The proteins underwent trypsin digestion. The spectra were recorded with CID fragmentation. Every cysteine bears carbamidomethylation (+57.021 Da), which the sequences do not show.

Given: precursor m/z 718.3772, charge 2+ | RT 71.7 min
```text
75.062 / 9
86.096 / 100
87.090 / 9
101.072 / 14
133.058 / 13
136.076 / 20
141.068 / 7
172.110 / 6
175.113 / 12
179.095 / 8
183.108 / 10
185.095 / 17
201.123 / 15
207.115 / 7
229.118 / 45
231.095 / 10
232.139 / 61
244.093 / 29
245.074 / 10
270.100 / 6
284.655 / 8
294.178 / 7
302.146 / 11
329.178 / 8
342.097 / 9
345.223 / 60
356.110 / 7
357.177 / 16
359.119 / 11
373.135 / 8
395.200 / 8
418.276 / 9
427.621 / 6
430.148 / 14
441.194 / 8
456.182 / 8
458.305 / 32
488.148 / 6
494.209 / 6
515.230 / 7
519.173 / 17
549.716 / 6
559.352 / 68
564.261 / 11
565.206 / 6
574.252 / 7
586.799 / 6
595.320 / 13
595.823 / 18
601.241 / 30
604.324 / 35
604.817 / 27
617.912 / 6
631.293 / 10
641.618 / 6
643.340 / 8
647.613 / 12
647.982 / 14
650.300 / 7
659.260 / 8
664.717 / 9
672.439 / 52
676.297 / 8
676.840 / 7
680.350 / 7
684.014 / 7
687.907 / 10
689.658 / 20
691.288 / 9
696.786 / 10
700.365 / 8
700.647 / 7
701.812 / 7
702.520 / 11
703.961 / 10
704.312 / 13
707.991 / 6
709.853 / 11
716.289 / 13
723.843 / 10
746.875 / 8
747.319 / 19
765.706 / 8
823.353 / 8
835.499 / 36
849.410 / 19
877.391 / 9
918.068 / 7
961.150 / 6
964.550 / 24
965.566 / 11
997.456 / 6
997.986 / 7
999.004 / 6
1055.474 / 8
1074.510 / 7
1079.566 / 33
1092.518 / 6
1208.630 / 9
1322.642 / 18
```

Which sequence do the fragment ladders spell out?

A neutral mass of 1434.740 Da follows from the precursor at m/z 718.3772 with charge 2+.

Take water plus a proton (19.018) as the start and read the y series from the C-terminus:
y2 232.139: +213.121 = a gap that may be G + R, or N + V (this step gives no order)
y3 345.223: +113.084 = L/I
y4 458.305: +113.082 = L/I
y5 559.352: +101.047 = T
y6 672.439: +113.087 = L/I
y7 835.499: +163.060 = Y
y8 964.550: +129.051 = E
y9 1079.566: +115.016 = D
y11 1322.642: +243.076 = a gap that may be D + Q, or E + N (this step gives no order)
From the last y ion up to MH+: 113.11 = L/I

b ions, from the N-terminus, starting at a proton (1.007):
b2 229.118: +228.111 = a gap that may be D + L/I, or E + V, or M + P (this step gives no order)
b3 357.177: +128.059 = Q
b5 601.241: +244.064 = a gap that may be D + E (this step gives no order)
b7 877.391: +276.150 = a gap that may be L/I + Y (this step gives no order)

The complement of y 1322.642 lies 115.01 from b 229.118: D

Together the steps give LDQDEYLTLL[gap 213.121], with each open stretch written as its mass. Read L as L or I.

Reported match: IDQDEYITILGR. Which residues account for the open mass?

The gap of 213.121 is GR, calculated 213.123.
The peptide's calculated mass is 1434.735 Da.

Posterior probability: 0.99
Interpreted peaks:
- immonium L/I, 86.096
- y5, 559.352
- y2, 232.139
- y3, 345.223
- y6, 672.439
- b2, 229.118
- y7, 835.499
- y10^2, 604.324
- y9, 1079.566
- y4, 458.305
- b5, 601.241
- internal DQ, 244.093
- y8, 964.550
- immonium Y, 136.076
- y10-H2O^2 13C, 595.823
- y11, 1322.642
- b3, 357.177
- a2, 201.123
- immonium Q, 101.072
- y10-H2O^2, 595.320
- internal DQD, 359.119
- prec-NH3^2, 709.853
- internal DE, 245.074
- b7, 877.391
- a3, 329.178
- internal QDE, 373.135
- b9-NH3, 1074.510